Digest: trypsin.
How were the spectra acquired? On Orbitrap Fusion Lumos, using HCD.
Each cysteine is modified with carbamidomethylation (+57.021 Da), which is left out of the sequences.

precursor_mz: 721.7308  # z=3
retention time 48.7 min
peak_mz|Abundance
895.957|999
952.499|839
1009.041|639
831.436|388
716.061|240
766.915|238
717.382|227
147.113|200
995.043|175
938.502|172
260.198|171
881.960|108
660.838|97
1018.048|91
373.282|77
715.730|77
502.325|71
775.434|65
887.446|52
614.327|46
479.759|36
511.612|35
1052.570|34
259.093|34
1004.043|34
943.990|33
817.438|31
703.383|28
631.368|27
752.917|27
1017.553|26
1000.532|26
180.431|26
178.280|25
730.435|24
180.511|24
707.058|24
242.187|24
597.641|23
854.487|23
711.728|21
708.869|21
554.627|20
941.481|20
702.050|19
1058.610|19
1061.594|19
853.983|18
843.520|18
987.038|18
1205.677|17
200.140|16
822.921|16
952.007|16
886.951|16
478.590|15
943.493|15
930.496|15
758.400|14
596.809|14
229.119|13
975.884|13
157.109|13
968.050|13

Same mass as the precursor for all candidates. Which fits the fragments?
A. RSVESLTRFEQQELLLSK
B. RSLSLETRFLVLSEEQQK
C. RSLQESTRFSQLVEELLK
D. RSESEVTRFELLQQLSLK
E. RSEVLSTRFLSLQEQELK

The answer is C.

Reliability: 99%
Annotated peaks: y1 at 147.113, int(VE) at 229.119, y2-H2O at 242.187, int(EE) at 259.093, y2 at 260.198, y3 at 373.282, b8++ at 479.759, y4 at 502.325, b10++ at 596.809, b5 at 614.327, y5 at 631.368, b11++ at 660.838, b12-NH3++ at 708.869, precursor-H2O+++ at 715.730, precursor-NH3+++ at 716.061, b12++ at 717.382, y6 at 730.435, b13-NH3++ at 758.400, b13++ at 766.915, y13++ at 775.434, b14-NH3++ at 822.921, b14++ at 831.436, y7 at 843.520, b15-H2O++ at 886.951, b15-NH3++ at 887.446, b15++ at 895.957, b8-NH3 at 941.481, b16-H2O++ at 943.493, b16-NH3++ at 943.990, y16-NH3++ at 952.007, b16++ at 952.499, y17-H2O++ at 995.043, b17-NH3++ at 1000.532, y17++ at 1004.043, b17++ at 1009.041, y9 at 1058.610, y10 at 1205.677